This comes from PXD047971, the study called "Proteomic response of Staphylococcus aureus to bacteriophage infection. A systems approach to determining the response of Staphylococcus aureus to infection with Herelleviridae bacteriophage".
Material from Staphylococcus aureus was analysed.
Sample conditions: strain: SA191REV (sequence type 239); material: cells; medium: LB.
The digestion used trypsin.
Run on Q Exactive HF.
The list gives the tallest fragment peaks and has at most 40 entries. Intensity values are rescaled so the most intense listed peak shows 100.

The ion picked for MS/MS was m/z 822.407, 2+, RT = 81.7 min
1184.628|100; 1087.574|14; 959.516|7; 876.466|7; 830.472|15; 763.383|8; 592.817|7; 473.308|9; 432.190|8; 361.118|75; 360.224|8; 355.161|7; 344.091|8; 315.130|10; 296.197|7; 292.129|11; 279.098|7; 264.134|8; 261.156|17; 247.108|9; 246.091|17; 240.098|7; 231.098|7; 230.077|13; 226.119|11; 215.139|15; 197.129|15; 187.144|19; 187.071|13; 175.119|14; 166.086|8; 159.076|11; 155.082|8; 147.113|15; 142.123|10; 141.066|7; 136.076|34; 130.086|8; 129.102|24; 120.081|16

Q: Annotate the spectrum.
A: 175.119 (y1), 830.472 (y7), 959.516 (y8), 1087.574 (y10), 1184.628 (y11), 592.817 (y11²⁺), 246.091 (b2), 361.118 (b3), 344.091 (b3-NH3), 155.082 (int PG), 197.129 (int VP), 226.119 (int PGA), 230.077 (int ND), 355.161 (int PGAE)

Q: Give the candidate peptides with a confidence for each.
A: MNDVPGAESINEVLR [firm, 99%]

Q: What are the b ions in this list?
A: b2 and b3.

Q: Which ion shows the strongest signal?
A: m/z 1184.628 = y11; the last 11 residues (PGAESINEVLR), charge 1+.